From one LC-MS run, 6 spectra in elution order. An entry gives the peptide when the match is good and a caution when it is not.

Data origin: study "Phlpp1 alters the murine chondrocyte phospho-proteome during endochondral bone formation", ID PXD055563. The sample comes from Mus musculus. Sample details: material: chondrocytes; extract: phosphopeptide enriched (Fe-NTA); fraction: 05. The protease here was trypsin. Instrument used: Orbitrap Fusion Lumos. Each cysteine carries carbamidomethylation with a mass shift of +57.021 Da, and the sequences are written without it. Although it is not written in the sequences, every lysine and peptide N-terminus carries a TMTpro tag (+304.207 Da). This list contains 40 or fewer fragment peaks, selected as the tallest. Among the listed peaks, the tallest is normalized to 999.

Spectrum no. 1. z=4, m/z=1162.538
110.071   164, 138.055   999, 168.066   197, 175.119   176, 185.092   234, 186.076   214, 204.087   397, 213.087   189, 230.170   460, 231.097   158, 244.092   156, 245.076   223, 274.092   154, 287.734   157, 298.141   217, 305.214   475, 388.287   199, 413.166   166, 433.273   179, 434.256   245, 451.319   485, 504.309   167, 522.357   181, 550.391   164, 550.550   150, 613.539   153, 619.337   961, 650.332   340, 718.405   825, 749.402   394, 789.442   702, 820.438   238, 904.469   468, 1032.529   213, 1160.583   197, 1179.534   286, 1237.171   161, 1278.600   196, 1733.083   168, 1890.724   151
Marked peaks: 451.319 is y(1), 522.357 is y(2), 433.273 is b(1), 504.309 is b(2), 619.337 is b(3), 718.405 is b(4), 789.442 is b(5), 904.469 is b(6), 1032.529 is b(7), 1160.583 is b(8), 298.141 is int PAE, 413.166 is int PAEN[Deamidated], 820.438 is int EEEK, 305.214 is whole tag
Peptide: QADVADQQT[Phospho]T[Phospho]ELPAEN[Deamidated]GETENQSPASEEEKEAK 55%; alternatively QADVADQQT[Phospho]T[Phospho]ELPAENGETEN[Deamidated]QSPASEEEKEAK 10%; alternatively QADVADQQTTELPAENGETENQS[Phospho]PAS[Phospho]EEEKEAK via the M+1 peak 5%; alternatively another sequence or form 30%

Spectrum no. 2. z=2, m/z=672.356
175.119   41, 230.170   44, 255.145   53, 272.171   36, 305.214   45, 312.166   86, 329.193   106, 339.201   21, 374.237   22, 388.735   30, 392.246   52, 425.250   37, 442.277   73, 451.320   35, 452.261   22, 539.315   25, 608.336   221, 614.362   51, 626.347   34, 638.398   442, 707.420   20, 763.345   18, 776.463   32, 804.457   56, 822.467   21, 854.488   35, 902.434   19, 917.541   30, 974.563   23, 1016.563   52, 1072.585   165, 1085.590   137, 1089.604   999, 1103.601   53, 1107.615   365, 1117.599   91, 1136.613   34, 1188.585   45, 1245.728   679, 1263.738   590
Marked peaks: 175.119 is y(1), 272.171 is y(2), 329.193 is y(3), 442.277 is y(4), 638.398 is y(6), 392.246 is b(1), 539.315 is b(2), 902.434 is b(5), 255.145 is y(2)-NH3, 312.166 is y(3)-NH3, 425.250 is y(4)-NH3, 707.420 is y(7)-H3PO4, 854.488 is y(8)-H3PO4, 608.336 is b(3)-H3PO4, 804.457 is b(5)-H3PO4, 917.541 is b(6)-H3PO4, 974.563 is b(7)-H3PO4, 305.214 is whole tag
Peptide: SFS[Phospho]PVLGPR 99%

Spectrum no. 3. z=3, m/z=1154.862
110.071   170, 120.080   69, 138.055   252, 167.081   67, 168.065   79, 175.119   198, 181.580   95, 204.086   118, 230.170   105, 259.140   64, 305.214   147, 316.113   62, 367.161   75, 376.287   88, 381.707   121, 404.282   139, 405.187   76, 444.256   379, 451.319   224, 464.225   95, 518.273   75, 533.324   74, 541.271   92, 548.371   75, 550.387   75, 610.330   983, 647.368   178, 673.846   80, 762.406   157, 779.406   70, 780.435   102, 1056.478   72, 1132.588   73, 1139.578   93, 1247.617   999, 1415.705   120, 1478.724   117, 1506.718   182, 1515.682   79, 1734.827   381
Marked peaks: 175.119 is y(1), 444.256 is y(4), 762.406 is b(4), 381.707 is b(4)^2+, 1132.588 is b(8), 1247.617 is b(9), 673.846 is b(10)^2+, 1506.718 is b(11), 1734.827 is b(13), 259.140 is y(2)-NH3, 610.330 is y(6)-H3PO4, 780.435 is y(8)-H3PO4, 1139.578 is y(12)-H3PO4, 1515.682 is y(15)-H3PO4, 1478.724 is a(11), 316.113 is int EDA, 305.214 is whole tag
Peptide: GREDAVAEDVCIDLTCDSGSQAVPS[Phospho]PATR via the M+2 peak 90%

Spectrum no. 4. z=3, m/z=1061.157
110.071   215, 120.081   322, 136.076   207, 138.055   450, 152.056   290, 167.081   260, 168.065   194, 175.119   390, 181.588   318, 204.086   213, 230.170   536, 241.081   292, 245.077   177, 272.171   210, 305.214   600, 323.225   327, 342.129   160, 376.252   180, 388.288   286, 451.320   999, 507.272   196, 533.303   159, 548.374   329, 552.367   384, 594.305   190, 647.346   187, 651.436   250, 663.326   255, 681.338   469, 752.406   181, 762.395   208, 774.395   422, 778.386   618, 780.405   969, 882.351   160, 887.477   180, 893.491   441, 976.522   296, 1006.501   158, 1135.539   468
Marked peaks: 175.119 is y(1), 533.303 is y(5), 647.346 is y(6), 778.386 is y(7), 1006.501 is y(9), 1135.539 is y(10), 507.272 is b(2), 594.305 is b(3), 681.338 is b(4), 780.405 is b(5), 893.491 is b(6), 663.326 is b(4)-H2O, 762.395 is b(5)-H2O, 976.522 is b(7)-H2O, 752.406 is a(5), 342.129 is int PDE, 305.214 is whole tag
Peptide: SDSSVITIS[Phospho]PDEAETQELDMNASTVR via the M+2 peak 60%; alternatively SDSSVIT[Phospho]ISPDEAETQELDMNASTVR via the M+2 peak 25%; alternatively another sequence or form 15%

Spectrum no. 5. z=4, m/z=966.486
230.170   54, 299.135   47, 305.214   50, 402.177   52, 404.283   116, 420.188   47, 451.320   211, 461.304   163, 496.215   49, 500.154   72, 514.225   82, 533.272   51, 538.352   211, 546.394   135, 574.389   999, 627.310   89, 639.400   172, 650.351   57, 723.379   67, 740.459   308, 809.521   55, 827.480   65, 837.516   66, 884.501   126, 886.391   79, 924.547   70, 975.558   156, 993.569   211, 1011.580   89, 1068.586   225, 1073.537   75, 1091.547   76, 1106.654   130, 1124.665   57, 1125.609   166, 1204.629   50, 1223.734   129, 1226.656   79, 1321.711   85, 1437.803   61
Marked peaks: 451.320 is y(1), 538.352 is y(2), 639.400 is y(3), 827.480 is y(5), 884.501 is y(6), 1068.586 is y(8), 1125.609 is y(9), 1226.656 is y(10), 404.283 is b(1), 461.304 is b(2), 574.389 is b(3), 1321.711 is b(10), 837.516 is b(6)-H2O, 924.547 is b(7)-H3PO4, 1011.580 is b(8)-H3PO4, 1091.547 is b(8)-H2O, 1124.665 is b(9)-H3PO4, 1204.629 is b(9)-H2O, 1223.734 is b(10)-H3PO4, 546.394 is a(3), 299.135 is int PGGS, 514.225 is int PGGSSQ, 305.214 is whole tag
Peptide: VGLPSPS[Phospho]SLVPGGSSQLSGN[Deamidated]GNSATTGPSGSTTSK 60%; alternatively VGLPS[Phospho]PSSLVPGGSSQLSGNGNSATTGPSGSTTSK via the M+1 peak 15%; alternatively VGLPSPS[Phospho]SLVPGGSSQLSGNGN[Deamidated]SATTGPSGSTTSK 10%; alternatively another sequence or form 15%

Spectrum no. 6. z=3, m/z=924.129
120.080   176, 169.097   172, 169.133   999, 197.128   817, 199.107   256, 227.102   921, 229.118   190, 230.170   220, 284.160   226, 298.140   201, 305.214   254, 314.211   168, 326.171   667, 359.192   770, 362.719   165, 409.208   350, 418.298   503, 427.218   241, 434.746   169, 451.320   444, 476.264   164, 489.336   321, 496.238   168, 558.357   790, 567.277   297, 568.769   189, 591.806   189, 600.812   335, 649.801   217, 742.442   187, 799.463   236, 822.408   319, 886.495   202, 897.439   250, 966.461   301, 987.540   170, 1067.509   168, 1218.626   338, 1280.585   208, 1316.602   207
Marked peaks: 359.192 is y(4), 418.298 is b(1), 489.336 is b(2), 897.439 is b(6), 1316.602 is b(11), 558.357 is b(3)-H3PO4, 742.442 is b(5)-H3PO4, 822.408 is b(5)-H2O, 799.463 is b(6)-H3PO4, 886.495 is b(7)-H3PO4, 966.461 is b(7)-H2O, 987.540 is b(8)-H3PO4, 1067.509 is b(8)-H2O, 1218.626 is b(11)-H3PO4, 284.160 is int PVS, 298.140 is int APE, 326.171 is int PEV, 427.218 is int PEVT, 305.214 is whole tag
Peptide: LAS[Phospho]PSGSTSSGLEVVAPEVTSAPVSG 90%